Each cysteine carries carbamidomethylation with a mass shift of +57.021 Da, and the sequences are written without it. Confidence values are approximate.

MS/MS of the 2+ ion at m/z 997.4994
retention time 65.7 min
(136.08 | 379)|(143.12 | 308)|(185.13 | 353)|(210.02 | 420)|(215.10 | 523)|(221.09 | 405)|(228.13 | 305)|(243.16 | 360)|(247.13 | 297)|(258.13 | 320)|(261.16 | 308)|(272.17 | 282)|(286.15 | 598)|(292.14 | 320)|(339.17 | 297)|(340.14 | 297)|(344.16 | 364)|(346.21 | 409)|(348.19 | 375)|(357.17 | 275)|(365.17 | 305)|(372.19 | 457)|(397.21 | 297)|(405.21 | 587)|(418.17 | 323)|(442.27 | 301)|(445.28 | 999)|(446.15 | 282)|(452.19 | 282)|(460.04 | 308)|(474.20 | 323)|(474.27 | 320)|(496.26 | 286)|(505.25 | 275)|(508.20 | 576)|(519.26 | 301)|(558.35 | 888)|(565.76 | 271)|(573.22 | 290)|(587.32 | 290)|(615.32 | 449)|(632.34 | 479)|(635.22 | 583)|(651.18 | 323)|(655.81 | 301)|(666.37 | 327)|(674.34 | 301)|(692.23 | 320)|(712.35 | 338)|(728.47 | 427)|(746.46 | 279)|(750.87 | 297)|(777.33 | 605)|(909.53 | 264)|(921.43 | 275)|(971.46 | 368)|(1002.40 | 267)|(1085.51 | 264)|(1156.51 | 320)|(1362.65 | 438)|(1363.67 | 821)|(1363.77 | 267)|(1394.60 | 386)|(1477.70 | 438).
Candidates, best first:
1. LAYGLNPDFCDAVLVAQK, 0.90
Elemental formula: C90H140N22O27S
Theoretical neutral mass: 1992.9979 Da
Error: -6.8 ppm
Share of listed intensity explained: 26%
Bonds covered: 8 of 17
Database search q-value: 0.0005
Fragment assignments:
(136.08 | 379) = imm. Y|(143.12 | 308) = ?|(185.13 | 353) = b2|(210.02 | 420) = ?|(215.10 | 523) = ?|(221.09 | 405) = ?|(228.13 | 305) = ?|(243.16 | 360) = ?|(247.13 | 297) = ?|(258.13 | 320) = ?|(261.16 | 308) = ?|(272.17 | 282) = ?|(286.15 | 598) = ?|(292.14 | 320) = ?|(339.17 | 297) = ?|(340.14 | 297) = ?|(344.16 | 364) = ?|(346.21 | 409) = y3|(348.19 | 375) = b3|(357.17 | 275) = ?|(365.17 | 305) = ?|(372.19 | 457) = ?|(397.21 | 297) = ?|(405.21 | 587) = b4|(418.17 | 323) = ?|(442.27 | 301) = ?|(445.28 | 999) = y4|(446.15 | 282) = ?|(452.19 | 282) = ?|(460.04 | 308) = ?|(474.20 | 323) = ?|(474.27 | 320) = ?|(496.26 | 286) = ?|(505.25 | 275) = ?|(508.20 | 576) = ?|(519.26 | 301) = ?|(558.35 | 888) = y5|(565.76 | 271) = ?|(573.22 | 290) = ?|(587.32 | 290) = ?|(615.32 | 449) = b6-NH3|(632.34 | 479) = b6|(635.22 | 583) = int. PDFCD|(651.18 | 323) = ?|(655.81 | 301) = ?|(666.37 | 327) = ?|(674.34 | 301) = ?|(692.23 | 320) = ?|(712.35 | 338) = ?|(728.47 | 427) = y7|(746.46 | 279) = ?|(750.87 | 297) = ?|(777.33 | 605) = ?|(909.53 | 264) = ?|(921.43 | 275) = ?|(971.46 | 368) = ?|(1002.40 | 267) = ?|(1085.51 | 264) = ?|(1156.51 | 320) = ?|(1362.65 | 438) = y12|(1363.67 | 821) = ?|(1363.77 | 267) = ?|(1394.60 | 386) = ?|(1477.70 | 438) = ?.

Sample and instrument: Species sampled: Chlamydomonas reinhardtii. The study examines how the green alga Chlamydomonas reinhardtii adapts to moderate salt stress, which raises neutral lipid content without slowing growth. Exponential-phase cultures were given 0.1 M NaCl or plain TAP medium for 24 hours, and the nuclear proteome was compared in three biological replicates per condition. Sample details: strain: CC-503 cw92 mt+; material: cells; extract: nuclear proteins; medium: TAP medium; time: 24 h. The enzyme used for digestion was trypsin. What were the spectra measured on? maXis.